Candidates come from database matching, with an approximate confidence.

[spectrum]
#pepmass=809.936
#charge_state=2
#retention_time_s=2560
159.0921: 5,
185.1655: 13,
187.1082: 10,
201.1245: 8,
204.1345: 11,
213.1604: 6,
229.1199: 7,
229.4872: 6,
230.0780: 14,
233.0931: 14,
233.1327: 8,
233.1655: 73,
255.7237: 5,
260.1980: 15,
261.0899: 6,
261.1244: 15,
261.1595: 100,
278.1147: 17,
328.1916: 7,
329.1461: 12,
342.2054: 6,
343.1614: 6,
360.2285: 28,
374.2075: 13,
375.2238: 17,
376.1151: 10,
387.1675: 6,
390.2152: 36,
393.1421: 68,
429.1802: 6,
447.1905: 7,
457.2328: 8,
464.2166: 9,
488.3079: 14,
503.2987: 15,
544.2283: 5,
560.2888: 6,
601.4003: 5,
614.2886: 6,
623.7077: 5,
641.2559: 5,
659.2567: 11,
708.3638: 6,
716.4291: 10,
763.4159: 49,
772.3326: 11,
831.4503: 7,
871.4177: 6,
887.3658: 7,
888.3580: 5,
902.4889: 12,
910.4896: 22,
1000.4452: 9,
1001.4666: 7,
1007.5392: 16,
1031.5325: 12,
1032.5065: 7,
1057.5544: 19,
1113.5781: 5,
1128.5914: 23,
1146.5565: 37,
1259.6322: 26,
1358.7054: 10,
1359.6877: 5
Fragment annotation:
y2 +IK 260.1980
y3 +D 375.2238
y4 +I 488.3079
y5 +L 601.4003
y6 +D 716.4291
y7 +D 831.4503
y8 +A 902.4889
y9 +E 1031.5325
y10 +D 1146.5565
y11 +L 1259.6322
y12 +V 1358.7054
b2 +LF 261.1595
b3 +V 360.2285
b12 1359.6877
b9-H2O 1000.4452
a2 233.1655
int. DLI 342.2054
int. VLDE 457.2328
Best match: LFVLDEADDLIDIK
Confidence: 0.99
Modified residues: none
Formula: C74H119N15O25
Calculated mass: 1617.8502 Da
Share of listed intensity explained: 41%
Observed mass: 1617.857 Da
Order not shown by the fragments: L1-F2, I13-K14
Likely interfering peptide: YNDVAFFPYIWGK (2+, m/z 810.40): y2 204.1345, b2 278.1147, y3 390.2152, b3 393.1421, y4 503.2987, y6 763.4159, y7 910.4896, y8 1057.5544, y9 1128.5914

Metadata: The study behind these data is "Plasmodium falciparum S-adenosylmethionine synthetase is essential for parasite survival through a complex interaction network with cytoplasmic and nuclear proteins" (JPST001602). Conditions of this sample: organism: Plasmodium falciparum; strain: NF54; extract: streptavidin pull-down of biotinylated proteins; method: nanoLC-MS/MS Orbitrap Exploris 480 DDA positive mode. Digestion protease: trypsin. Note that fragmentation was by HCD.